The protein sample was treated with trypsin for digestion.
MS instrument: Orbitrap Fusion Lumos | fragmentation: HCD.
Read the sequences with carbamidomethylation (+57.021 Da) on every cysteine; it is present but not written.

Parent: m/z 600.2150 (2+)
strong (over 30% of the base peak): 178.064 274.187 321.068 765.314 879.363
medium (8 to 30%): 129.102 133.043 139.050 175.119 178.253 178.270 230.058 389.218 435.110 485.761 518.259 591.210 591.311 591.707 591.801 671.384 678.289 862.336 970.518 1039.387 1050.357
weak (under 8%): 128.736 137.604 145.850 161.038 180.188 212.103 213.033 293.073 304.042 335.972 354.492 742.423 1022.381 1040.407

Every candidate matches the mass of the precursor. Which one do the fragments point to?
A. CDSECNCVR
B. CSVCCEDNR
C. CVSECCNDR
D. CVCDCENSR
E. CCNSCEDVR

Answer: E

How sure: confident, 99%
What each peak is: 133.043 (a1); 175.119 (y1); 274.187 (y2); 293.073 (a2); 321.068 (b2); 389.218 (y3); 435.110 (b3); 518.259 (y4); 591.210 (precursor-H2O^2+); 591.707 (precursor-NH3^2+); 678.289 (y5); 765.314 (y6); 862.336 (y7-NH3); 879.363 (y7); 1022.381 (y8-NH3); 1039.387 (y8)